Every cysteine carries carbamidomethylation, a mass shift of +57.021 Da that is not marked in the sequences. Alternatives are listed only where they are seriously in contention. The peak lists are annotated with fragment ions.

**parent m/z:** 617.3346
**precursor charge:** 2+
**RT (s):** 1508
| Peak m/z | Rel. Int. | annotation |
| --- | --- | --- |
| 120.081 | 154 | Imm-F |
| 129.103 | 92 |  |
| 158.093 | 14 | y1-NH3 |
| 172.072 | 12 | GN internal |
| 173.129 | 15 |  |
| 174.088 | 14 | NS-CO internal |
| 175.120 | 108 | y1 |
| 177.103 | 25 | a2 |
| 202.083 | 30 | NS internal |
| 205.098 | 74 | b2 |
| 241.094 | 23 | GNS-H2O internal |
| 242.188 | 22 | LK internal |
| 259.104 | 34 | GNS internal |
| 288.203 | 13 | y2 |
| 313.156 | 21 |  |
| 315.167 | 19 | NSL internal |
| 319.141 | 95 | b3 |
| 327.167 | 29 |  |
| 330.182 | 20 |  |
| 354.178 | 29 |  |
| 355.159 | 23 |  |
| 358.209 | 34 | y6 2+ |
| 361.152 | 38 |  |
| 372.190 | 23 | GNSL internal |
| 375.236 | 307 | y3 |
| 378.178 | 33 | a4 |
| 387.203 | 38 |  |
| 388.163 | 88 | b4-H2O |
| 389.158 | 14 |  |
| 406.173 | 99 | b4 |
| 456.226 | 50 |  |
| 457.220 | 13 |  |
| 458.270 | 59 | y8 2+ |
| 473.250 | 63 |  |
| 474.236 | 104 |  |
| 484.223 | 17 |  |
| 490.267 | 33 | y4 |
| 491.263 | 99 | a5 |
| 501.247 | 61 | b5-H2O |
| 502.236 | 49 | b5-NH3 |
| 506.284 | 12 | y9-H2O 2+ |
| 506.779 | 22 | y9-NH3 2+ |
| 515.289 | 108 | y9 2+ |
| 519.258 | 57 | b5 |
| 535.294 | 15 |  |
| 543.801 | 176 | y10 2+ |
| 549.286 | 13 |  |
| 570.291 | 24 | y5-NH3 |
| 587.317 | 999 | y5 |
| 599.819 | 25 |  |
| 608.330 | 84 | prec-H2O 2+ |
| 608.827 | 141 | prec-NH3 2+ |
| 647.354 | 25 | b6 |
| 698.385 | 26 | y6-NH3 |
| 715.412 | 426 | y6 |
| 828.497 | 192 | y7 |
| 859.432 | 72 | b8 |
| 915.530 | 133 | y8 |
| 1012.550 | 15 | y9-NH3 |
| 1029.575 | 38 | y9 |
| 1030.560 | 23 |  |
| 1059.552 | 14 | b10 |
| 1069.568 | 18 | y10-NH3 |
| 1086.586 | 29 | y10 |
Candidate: FGNSLKPDSLR (confident)
Modified residues: none
Chemical formula: C54H88N16O17
Theoretical neutral mass: 1232.6513 Da
Precursor mass error: +2.7 ppm
Share of listed intensity explained: 87%
Backbone bonds with an ion: 10 of 10
Species: Homo sapiens
Precursor neutral mass: 1232.655 Da

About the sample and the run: In terms of species, the sample is from Homo sapiens. Precursor fragmentation: HCD.